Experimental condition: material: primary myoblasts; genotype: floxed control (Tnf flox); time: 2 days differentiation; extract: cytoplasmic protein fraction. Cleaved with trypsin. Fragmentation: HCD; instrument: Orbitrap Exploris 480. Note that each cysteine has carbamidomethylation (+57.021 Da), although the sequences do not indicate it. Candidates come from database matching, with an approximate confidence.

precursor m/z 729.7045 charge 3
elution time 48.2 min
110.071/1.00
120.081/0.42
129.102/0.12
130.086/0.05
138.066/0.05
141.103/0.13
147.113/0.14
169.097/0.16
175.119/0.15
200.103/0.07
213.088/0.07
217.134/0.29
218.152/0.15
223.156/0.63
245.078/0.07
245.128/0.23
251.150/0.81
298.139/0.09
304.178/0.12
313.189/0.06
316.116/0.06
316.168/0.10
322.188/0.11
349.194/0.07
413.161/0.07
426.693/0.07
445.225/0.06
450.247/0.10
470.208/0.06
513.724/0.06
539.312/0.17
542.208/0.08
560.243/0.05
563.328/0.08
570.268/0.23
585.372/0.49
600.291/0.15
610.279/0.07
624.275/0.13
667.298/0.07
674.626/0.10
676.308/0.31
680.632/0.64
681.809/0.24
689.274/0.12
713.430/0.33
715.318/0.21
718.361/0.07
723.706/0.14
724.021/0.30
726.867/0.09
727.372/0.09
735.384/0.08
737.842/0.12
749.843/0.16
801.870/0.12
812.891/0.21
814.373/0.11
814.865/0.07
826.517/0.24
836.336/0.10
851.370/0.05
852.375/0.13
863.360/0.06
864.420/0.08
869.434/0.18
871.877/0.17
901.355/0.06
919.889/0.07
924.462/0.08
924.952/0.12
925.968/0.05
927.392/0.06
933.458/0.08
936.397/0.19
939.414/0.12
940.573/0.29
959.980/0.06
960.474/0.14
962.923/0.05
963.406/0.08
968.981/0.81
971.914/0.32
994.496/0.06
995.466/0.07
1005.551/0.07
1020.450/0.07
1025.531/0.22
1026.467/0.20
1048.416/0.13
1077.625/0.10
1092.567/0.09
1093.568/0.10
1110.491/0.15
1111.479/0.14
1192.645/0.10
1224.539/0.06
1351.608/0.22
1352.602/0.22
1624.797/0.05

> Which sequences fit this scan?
{"HLAQIGDEMDHNIQPTLVR": "99%"}

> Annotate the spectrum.
mz,ion
175.119,y1
585.372,y5
713.430,y6
826.517,y7
1077.625,y9
539.312,y9(2+)
1192.645,y10
726.867,y12(2+)
812.891,y14(2+)
869.434,y15(2+)
933.458,y16(2+)
968.981,y17(2+)
1025.531,y18(2+)
251.150,b2
322.188,b3
450.247,b4
563.328,b5
735.384,b7
864.420,b8
995.466,b9
1110.491,b10
624.275,b11(2+)
737.842,b13(2+)
801.870,b14(2+)
924.462,y16-H2O(2+)
924.952,y16-NH3(2+)
959.980,y17-H2O(2+)
960.474,y17-NH3(2+)
304.178,b3-H2O
223.156,a2
723.706,p-H2O(3+)
200.103,int(AQ)
245.078,int(DE)
313.189,int(LAQ)
110.071,imm. H
727.372,y12(2+) iso1

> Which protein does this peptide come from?
BH3-interacting domain death agonist (Bid, P70444), residues 89 to 107.

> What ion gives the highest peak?
Peak at m/z 110.071, assigned imm. H: the immonium ion of histidine.